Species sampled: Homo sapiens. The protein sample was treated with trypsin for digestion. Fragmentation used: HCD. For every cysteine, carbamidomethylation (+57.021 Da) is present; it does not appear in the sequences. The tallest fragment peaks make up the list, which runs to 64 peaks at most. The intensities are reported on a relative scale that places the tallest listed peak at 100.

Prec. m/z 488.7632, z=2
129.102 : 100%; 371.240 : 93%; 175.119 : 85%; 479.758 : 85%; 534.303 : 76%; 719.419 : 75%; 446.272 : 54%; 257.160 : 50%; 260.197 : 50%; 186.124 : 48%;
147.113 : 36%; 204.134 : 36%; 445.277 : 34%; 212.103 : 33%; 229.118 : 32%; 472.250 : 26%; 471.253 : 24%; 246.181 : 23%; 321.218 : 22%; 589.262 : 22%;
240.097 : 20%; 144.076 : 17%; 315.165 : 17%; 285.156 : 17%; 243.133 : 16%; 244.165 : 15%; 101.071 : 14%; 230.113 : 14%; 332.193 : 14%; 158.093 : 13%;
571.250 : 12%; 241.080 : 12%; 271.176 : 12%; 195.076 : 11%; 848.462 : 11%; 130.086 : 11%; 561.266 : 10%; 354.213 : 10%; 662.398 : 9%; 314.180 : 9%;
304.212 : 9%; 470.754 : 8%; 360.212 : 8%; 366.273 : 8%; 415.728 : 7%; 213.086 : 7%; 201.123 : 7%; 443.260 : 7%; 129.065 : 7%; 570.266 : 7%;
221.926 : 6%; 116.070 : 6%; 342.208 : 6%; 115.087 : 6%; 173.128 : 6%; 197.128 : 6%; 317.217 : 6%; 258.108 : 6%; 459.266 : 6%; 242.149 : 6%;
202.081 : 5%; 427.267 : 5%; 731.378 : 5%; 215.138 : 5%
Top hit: QEGKYPVR 0.99
Modifications: none
Chemical formula: C43H69N13O13
Precursor mass error: -2.0 ppm
Explained intensity: 48%
Backbone bonds with an ion: 6 of 7
From protein: Sterol 26-hydroxylase, mitochondrial (CYP27A1, Q02318)
Position in protein: 120-127
Taxon: Homo sapiens
Precursor neutral mass: 975.512 Da
Peak assignments: 175.119 is y1 +R; 371.240 is y3 +PV; 534.303 is y4 +Y; 662.398 is y5 +K; 719.419 is y6 +G; 360.212 is y6++; 848.462 is y7 +E; 258.108 is b2 +QE; 158.093 is y1-NH3; 257.160 is y2-NH3; 354.213 is y3-NH3; 415.728 is y7-H2O++; 240.097 is b2-H2O; 241.080 is b2-NH3; 589.262 is b5-NH3; 101.071 is a1; 230.113 is a2; 479.758 is parent-H2O++; 186.124 is int(GK); 197.128 is int(PV); 315.165 is int(EGK)